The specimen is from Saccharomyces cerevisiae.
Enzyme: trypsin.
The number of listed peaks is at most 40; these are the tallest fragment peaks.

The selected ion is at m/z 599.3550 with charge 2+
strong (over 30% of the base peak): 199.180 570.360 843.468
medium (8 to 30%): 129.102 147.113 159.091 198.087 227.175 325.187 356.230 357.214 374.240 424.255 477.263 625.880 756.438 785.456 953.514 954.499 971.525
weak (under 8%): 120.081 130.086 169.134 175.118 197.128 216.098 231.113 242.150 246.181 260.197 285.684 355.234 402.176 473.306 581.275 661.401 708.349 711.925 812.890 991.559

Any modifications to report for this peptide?
Negative.

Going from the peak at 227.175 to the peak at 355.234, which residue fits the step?
The peaks are 128.059 apart, matching glutamine (Q) with residue mass 128.059.

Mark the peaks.
147.11 y1 +K
246.18 y2 +V
374.24 y3 +Q
473.31 y4 +V
570.36 y5 +P
285.68 y5^2+
756.44 y6 +W
843.47 y7 +S
971.53 y8 +Q
227.18 b2 +LI
355.23 b3 +Q
129.10 y1-18
130.09 y1-17
356.23 y3-18
357.21 y3-17
953.51 y8-18
954.50 y8-17
477.26 y8-18^2+
424.26 b4-18
199.18 a2
169.13 PV-28 internal
197.13 PV internal
198.09 QS-18 internal
216.10 QS internal
242.15 IQ internal
325.19 PVQ internal
402.18 QSW internal
159.09 Imm-W

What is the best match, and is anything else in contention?
LIQSWPVQVK (prob. 99%)

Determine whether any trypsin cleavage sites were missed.
None present.

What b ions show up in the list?
b2 and b3.